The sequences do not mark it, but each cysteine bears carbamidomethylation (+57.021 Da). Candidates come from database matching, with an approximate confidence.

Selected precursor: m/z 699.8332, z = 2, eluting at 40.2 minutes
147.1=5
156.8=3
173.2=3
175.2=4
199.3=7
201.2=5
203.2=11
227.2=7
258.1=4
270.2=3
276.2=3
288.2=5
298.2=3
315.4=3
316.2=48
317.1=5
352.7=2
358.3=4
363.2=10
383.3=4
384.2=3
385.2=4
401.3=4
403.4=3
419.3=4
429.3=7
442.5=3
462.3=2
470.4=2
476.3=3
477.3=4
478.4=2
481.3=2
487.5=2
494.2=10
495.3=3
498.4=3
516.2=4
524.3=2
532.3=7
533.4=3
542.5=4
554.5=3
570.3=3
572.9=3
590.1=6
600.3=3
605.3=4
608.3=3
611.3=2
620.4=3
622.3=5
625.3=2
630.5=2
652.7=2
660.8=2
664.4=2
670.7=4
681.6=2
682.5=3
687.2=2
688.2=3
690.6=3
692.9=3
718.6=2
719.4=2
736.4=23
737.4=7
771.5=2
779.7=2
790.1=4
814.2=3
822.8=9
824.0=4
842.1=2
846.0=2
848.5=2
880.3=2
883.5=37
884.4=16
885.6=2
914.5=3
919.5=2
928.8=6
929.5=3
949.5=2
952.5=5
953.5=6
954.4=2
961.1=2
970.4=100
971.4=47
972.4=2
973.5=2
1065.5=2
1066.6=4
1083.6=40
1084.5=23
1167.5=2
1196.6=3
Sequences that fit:
1. SDILSFNQMSEK (99%)
Mods: none
Theoretical neutral mass: 1397.6497 Da
Precursor mass error: +1.5 ppm
Explained intensity: 66%
Bonds covered: 10 of 11
Fragment ions: y1 (147.1), a2 (175.2), b2 (203.2), y2 (276.2), a3 (288.2), b3-18 (298.2), b3 (316.2), y3 (363.2), a4 (401.3), b4 (429.3), y4 (494.2), y4 iso1 (495.3), b5-18 (498.4), b5 (516.2), y5-17 (605.3), y5 (622.3), y6 (736.4), y6 iso1 (737.4), y7 (883.5), y7 iso1 (884.4), y8-18 (952.5), y8-17 (953.5), y8-17 iso1 (954.4), y8 (970.4), y8 iso1 (971.4), y9-18 (1065.5), y9 (1083.6), y9 iso1 (1084.5), y10 (1196.6)

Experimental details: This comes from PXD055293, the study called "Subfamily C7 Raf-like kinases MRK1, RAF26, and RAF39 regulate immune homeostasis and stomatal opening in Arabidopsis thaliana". Organism(s): Arabidopsis thaliana. Sample details: extract: anti-GFP immunoprecipitation. The proteins underwent trypsin digestion. Spectra from Orbitrap Fusion. Low-resolution MS/MS; allow 0.5 m/z on fragment masses.